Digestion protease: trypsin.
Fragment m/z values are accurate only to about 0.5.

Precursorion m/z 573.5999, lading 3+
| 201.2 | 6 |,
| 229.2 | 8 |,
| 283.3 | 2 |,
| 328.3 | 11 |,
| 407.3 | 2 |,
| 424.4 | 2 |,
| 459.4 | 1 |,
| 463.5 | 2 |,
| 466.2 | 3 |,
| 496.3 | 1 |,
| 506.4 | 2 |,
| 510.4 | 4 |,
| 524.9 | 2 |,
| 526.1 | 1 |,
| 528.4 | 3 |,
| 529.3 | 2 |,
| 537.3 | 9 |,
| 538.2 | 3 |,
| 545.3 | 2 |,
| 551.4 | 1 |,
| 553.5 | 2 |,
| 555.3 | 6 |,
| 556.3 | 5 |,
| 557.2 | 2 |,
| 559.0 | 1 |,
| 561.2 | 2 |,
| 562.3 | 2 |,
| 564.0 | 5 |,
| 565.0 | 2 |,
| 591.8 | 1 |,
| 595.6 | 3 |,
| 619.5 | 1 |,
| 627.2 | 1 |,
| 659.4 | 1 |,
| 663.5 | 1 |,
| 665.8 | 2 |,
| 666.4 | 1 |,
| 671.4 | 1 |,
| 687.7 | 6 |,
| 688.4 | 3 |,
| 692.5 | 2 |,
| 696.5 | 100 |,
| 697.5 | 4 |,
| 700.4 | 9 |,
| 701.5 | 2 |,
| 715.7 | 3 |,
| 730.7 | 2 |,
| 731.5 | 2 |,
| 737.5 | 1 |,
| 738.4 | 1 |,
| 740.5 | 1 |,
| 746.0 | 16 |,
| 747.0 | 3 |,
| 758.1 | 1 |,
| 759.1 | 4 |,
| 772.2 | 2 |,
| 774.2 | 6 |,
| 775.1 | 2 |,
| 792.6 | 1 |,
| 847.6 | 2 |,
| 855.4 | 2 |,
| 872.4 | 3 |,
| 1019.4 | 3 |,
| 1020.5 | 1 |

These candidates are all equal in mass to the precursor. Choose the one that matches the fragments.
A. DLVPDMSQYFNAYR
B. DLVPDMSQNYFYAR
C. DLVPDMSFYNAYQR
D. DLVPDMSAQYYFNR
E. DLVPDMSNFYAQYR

Choice E, DLVPDMSNFYAQYR. The number of matched b and y ions is 7 for A, 8 for B, 10 for C, 7 for D and 14 for E.

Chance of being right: 99%
Assignments: 201.2 -> a2, 229.2 -> b2, 328.3 -> b3, 466.2 -> y3, 510.4 -> b9^2+, 537.3 -> y4, 538.2 -> y4 iso1, 696.5 -> y11^2+, 700.4 -> y5, 701.5 -> y5 iso1, 746.0 -> y12^2+, 872.4 -> b8, 1019.4 -> b9, 1020.5 -> b9 iso1